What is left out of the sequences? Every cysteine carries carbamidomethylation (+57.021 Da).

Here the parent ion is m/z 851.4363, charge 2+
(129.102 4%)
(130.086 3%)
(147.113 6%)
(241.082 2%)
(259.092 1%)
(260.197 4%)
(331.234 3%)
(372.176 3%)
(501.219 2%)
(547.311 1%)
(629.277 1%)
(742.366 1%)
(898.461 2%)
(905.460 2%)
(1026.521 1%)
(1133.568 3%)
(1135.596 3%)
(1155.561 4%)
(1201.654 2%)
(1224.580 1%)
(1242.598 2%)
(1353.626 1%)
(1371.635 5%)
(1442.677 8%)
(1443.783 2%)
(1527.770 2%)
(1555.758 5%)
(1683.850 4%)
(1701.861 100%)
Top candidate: [+42.0106]-SELEQLRQESEALK
Confidence: high, 99%
Monoisotopic mass: 1700.8581 Da
Mass error: -0.0 ppm
Bond coverage: 12 of 13
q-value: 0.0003
Organism: Nematostella vectensis
Order not fixed by the main ion series: S1-E2
Fragment assignments:
(129.102 4%) = y1-H2O
(130.086 3%) = y1-NH3
(147.113 6%) = y1
(241.082 2%) = b2-H2O
(259.092 1%) = b2
(260.197 4%) = y2
(331.234 3%) = y3
(372.176 3%) = b3
(501.219 2%) = b4
(547.311 1%) = y5
(629.277 1%) = b5
(742.366 1%) = b6
(898.461 2%) = b7
(905.460 2%) = unassigned
(1026.521 1%) = b8
(1133.568 3%) = unassigned
(1135.596 3%) = unassigned
(1155.561 4%) = b9
(1201.654 2%) = y10
(1224.580 1%) = b10-H2O
(1242.598 2%) = b10
(1353.626 1%) = b11-H2O
(1371.635 5%) = b11
(1442.677 8%) = b12
(1443.783 2%) = y12
(1527.770 2%) = a13
(1555.758 5%) = b13
(1683.850 4%) = unassigned
(1701.861 100%) = parent

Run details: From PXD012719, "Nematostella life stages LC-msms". Sample organism: Nematostella vectensis. The study compares proteomes, especially toxin abundances, across life stages of the sea anemone Nematostella vectensis. Unfertilized eggs (4 replicates) were re-run separately from other stages to avoid carry-over of abundant adult toxins, and one adult female sample was re-run for comparability with the earlier dataset. Digested with trypsin. The instrument was Q Exactive. Note that fragments of known charge are reported as if singly charged.